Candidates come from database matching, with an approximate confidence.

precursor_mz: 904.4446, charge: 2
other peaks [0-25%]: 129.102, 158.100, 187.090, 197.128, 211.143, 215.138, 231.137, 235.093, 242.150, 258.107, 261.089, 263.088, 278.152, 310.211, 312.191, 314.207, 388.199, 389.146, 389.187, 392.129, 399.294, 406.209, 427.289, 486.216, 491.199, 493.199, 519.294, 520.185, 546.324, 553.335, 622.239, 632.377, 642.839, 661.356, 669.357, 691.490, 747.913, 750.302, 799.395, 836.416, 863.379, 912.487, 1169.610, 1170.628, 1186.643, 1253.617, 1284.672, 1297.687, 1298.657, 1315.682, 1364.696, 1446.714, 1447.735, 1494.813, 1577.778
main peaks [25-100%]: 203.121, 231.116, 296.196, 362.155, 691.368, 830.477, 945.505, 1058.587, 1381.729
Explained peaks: [(129.10, "y1-H2O"), (197.13, "TL-H2O internal"), (203.12, "a2"), (215.14, "TL internal"), (231.12, "b2"), (235.09, "MM-CO internal"), (242.15, "QL internal"), (258.11, "EQ internal"), (261.09, "ME internal"), (263.09, "MM internal"), (278.15, "y2"), (312.19, "PTL internal"), (362.16, "b3"), (388.20, "y3-H2O"), (389.15, "MEQ internal"), (389.19, "y3-NH3"), (392.13, "MME internal"), (406.21, "y3"), (486.22, "EQLD internal"), (491.20, "VMME internal"), (493.20, "b4"), (519.29, "y4"), (520.19, "MMEQ internal"), (553.34, "PTLLQ internal"), (622.24, "b5"), (632.38, "y5"), (750.30, "b6"), (830.48, "y7"), (863.38, "b7"), (945.51, "y8"), (1058.59, "y9"), (1169.61, "y10-NH3"), (1186.64, "y10"), (1297.69, "y11-H2O"), (1298.66, "y11-NH3"), (1315.68, "y11"), (1577.78, "y13")]
Putative IDs: {"MVMMEQLDPTLLQMK": 0.99}
Modifications: none; Precursor error: -0.3 ppm; Share of listed intensity explained: 56%; Source protein: Transcriptional repressor CTCF (CTCF, P49711); Location: 60-74; Residues whose order the peaks leave open: M1-V2, P9-T10, M14-K15

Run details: The sample was obtained from Homo sapiens. Spectra were acquired by HCD fragmentation.